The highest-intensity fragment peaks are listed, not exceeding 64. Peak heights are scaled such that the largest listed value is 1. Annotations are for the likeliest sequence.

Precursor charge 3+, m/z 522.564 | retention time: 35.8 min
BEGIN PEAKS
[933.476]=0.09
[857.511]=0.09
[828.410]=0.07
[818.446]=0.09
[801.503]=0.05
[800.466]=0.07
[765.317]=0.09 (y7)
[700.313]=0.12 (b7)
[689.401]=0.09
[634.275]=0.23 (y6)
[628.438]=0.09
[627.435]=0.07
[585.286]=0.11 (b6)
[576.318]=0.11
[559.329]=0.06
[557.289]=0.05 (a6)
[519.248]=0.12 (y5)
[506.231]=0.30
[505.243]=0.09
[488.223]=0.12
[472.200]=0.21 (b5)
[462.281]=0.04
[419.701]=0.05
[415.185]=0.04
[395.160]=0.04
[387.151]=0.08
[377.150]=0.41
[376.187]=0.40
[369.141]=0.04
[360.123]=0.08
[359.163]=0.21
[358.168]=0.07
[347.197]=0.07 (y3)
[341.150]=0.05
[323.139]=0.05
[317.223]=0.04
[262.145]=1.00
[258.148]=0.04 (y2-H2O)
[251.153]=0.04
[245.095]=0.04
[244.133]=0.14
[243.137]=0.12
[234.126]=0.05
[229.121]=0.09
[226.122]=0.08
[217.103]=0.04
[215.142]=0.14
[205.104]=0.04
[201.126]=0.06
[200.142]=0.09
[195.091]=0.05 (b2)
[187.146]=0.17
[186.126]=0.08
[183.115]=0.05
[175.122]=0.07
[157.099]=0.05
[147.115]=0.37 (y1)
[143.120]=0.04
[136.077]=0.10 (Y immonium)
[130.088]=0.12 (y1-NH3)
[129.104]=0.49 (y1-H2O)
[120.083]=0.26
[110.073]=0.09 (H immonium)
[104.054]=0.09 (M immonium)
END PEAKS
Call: HGGYGLDTMDGDAEK
Conf.: 99%
Other contenders: none in contention
PTMs: none
Calculated monoisotopic mass: 1564.6464 Da
Matched intensity: 29%
Bond coverage: 9 of 14
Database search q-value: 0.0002

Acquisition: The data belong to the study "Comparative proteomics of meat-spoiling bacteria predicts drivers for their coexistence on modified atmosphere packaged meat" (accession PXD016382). Sample details: material: bacterial cells; medium: meat simulation medium; time: exponential growth phase. Cleaved with trypsin. Measured on Q Exactive HF-X (HCD).